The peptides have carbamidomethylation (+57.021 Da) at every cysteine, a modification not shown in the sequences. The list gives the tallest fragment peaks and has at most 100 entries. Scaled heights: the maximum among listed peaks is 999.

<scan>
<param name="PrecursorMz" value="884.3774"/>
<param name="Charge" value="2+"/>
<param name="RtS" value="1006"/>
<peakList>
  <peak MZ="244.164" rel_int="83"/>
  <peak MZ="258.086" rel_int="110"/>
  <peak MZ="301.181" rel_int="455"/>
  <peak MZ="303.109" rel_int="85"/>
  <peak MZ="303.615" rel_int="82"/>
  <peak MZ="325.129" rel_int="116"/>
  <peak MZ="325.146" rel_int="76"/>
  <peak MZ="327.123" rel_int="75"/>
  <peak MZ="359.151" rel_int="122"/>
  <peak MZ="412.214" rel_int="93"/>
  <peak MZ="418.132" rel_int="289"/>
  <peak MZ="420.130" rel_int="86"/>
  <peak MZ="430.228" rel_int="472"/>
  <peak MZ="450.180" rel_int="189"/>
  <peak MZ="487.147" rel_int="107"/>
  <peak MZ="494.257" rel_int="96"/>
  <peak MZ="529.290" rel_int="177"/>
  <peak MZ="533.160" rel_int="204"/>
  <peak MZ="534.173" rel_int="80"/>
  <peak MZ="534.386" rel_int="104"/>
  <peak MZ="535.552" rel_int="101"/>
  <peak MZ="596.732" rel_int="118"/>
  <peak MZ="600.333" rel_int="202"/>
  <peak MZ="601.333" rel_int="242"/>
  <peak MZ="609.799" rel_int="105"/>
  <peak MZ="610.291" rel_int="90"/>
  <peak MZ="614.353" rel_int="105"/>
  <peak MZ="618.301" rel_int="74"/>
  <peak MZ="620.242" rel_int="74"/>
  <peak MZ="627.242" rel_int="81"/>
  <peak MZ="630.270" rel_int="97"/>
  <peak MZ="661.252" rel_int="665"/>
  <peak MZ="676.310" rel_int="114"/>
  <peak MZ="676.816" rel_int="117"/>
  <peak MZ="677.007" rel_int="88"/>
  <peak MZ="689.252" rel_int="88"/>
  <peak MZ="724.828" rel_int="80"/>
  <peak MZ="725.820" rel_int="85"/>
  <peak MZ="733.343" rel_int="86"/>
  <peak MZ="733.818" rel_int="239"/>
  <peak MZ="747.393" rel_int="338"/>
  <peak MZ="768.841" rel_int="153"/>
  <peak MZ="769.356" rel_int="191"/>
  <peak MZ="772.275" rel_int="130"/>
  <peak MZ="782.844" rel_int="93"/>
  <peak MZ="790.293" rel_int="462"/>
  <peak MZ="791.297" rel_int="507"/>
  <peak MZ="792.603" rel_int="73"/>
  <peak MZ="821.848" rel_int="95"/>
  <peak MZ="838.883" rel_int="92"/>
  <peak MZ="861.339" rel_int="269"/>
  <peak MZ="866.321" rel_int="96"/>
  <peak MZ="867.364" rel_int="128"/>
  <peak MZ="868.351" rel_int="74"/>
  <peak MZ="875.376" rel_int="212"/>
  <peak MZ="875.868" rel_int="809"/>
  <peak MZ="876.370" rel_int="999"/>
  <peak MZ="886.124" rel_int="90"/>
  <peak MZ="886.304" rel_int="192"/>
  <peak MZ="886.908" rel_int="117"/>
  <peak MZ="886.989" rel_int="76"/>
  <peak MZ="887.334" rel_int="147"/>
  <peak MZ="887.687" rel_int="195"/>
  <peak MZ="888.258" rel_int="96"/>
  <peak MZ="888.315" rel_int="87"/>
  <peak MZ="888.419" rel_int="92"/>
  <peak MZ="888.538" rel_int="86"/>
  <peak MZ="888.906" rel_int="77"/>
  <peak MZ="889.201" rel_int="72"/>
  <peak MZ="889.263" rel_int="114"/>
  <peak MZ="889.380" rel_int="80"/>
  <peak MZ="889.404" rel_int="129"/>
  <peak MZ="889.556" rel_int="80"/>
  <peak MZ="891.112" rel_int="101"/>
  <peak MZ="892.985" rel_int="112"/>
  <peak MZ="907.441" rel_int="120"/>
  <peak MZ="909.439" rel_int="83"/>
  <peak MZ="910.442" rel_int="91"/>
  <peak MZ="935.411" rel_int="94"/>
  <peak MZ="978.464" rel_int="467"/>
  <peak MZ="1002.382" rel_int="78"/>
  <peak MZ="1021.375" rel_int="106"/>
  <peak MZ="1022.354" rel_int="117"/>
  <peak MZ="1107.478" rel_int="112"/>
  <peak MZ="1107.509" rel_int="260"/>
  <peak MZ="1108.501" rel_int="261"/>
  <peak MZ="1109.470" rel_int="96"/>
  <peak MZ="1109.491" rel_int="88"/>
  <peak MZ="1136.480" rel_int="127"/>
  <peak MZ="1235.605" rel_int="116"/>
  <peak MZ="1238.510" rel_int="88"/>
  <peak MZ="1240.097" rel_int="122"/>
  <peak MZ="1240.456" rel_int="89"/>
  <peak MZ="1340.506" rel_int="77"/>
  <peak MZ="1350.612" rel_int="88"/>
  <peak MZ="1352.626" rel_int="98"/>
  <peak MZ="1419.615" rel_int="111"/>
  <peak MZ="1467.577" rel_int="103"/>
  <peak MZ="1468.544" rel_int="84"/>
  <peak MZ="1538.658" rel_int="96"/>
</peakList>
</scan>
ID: CAADDKEACFAVEGPK (confidence 99%)
Calculated mass: 1766.7604 Da | Precursor mass error: -11.4 ppm | Share of listed intensity explained: 52% | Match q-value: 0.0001 | Precursor neutral mass: 1766.740 Da
Peak assignments: precursor-NH3++ iso1 876.370 | precursor-NH3++ 875.868 | b6 661.252 | y4 430.228 | y9 978.464 | b7 790.293 | y3 301.181 | y7 747.393 | b4 418.132 | b8 861.339 | y10 1107.509 | precursor-H2O++ 875.376 | b5 533.160 | y6 600.333 | internal ACFA 450.180 | y5 529.290 | y14++ 768.841 | b7-H2O 772.275 | y8-H2O 889.404 | internal DDK 359.151 | y8 907.441 | y11 1235.605 | b9 1021.375 | y11-NH3++ 609.799 | b13 1467.577 | y4-H2O 412.214 | y12 1350.612 | y13++ 733.343 | b3 303.109 | y2 244.164 | y13-NH3++ 724.828 | y11++ 618.301 | b11++ 620.242

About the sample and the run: Sample details: organism: Macaca fascicularis; material: sperm. Proteins were cut into peptides with trypsin. Tandem mass spectra were obtained on timsTOF Pro.